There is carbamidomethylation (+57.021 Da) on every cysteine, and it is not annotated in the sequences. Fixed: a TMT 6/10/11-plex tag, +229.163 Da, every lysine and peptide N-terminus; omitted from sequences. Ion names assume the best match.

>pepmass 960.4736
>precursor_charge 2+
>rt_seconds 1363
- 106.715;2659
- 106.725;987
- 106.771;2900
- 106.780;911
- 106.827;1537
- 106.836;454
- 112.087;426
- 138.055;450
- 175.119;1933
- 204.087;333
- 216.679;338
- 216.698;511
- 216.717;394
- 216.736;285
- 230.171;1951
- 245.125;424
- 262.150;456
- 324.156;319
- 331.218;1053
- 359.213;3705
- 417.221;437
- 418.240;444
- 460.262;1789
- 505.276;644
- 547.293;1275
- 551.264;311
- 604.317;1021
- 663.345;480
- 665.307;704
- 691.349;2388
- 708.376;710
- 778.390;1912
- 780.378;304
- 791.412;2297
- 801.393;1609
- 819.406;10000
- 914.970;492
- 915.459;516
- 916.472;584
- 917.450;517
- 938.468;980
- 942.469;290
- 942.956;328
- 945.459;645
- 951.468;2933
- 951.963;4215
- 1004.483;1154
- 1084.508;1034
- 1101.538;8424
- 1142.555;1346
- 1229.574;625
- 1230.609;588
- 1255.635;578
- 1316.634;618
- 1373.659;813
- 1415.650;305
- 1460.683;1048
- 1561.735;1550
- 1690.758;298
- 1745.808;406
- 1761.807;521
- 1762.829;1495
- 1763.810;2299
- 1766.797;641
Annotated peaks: [(112.087, "imm. R-NH3"), (175.119, "y1"), (230.171, "whole tag"), (245.125, "y2-NH3"), (262.150, "y2"), (324.156, "int. PPE"), (331.218, "a1"), (359.213, "b1"), (418.240, "y4"), (460.262, "b2"), (505.276, "y5"), (547.293, "b3"), (551.264, "y10^2+"), (604.317, "b4"), (665.307, "y6"), (691.349, "b5"), (778.390, "y7"), (791.412, "a6"), (801.393, "b6-H2O"), (819.406, "b6"), (916.472, "b7"), (951.468, "p-H2O^2+"), (951.963, "p-NH3^2+"), (1004.483, "y9"), (1084.508, "y10-NH3"), (1101.538, "y10"), (1142.555, "b9"), (1229.574, "y11"), (1255.635, "b10"), (1316.634, "y12"), (1373.659, "y13"), (1415.650, "b11"), (1460.683, "y14"), (1561.735, "y15"), (1745.808, "b15")]
Sequence: ETSGSQPPELCSGVSR (very strong, 99%)
Modifications: only the fixed ones
Precursor mass error: +3.6 ppm
Share of listed intensity explained: 72%
Bond coverage: 13 of 15
Protein's organism: Rattus norvegicus
Observed mass: 1918.933 Da

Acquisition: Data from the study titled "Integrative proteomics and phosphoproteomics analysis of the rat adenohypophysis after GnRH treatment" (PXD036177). Sample from Rattus norvegicus. The study asks how gonadotropin-releasing hormone (GnRH) stimulation changes protein abundance and protein phosphorylation in the rat adenohypophysis, in relation to FSH synthesis and secretion. Male rats received a GnRH analog (gonadorelin) or served as negative controls, three pooled replicates per group. Samples were TMT-labelled, combined, fractionated by high-pH HPLC and analysed for the proteome and an IMAC-enriched phosphoproteome. Experimental condition: material: adenohypophysis; multiplexed conditions: negative control and GnRH (gonadorelin) treated. Protease: trypsin. The peptide ions were fragmented by HCD; the mass spectrometer was Q Exactive HF.